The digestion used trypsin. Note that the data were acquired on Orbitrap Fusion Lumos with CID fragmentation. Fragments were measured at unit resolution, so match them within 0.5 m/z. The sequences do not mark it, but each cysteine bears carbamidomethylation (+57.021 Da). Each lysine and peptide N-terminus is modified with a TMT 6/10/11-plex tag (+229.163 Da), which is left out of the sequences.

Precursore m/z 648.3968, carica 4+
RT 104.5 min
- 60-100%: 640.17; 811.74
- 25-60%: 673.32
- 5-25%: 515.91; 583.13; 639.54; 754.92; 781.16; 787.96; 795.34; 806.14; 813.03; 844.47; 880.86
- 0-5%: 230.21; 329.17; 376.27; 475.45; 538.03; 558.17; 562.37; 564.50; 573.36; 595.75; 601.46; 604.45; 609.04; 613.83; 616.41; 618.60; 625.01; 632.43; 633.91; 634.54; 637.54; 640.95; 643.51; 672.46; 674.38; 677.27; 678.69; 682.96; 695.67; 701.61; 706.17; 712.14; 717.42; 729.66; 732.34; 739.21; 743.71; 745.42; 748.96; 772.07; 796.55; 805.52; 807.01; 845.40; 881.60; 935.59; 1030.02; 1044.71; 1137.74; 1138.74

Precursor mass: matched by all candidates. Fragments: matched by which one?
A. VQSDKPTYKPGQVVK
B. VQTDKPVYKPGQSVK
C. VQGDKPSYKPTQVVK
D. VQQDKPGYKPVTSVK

Option: B; peptide: VQTDKPVYKPGQSVK. Count the b and y ions that match: 10 for A, 24 for B, 9 for C and 11 for D.

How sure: very strong, 99%
Annotated peaks:
y_1: 376.27
y_3: 562.37
y_6: 844.47
y_7++: 601.46
y_8++: 682.96
y_10++: 781.16
y_11+++: 640.17
b_1: 329.17
b_4: 673.32
b_5++: 515.91
b_7++: 613.83
b_8++: 695.67
b_9+++: 583.13
b_4 M+1: 674.38
y_6 M+1: 845.40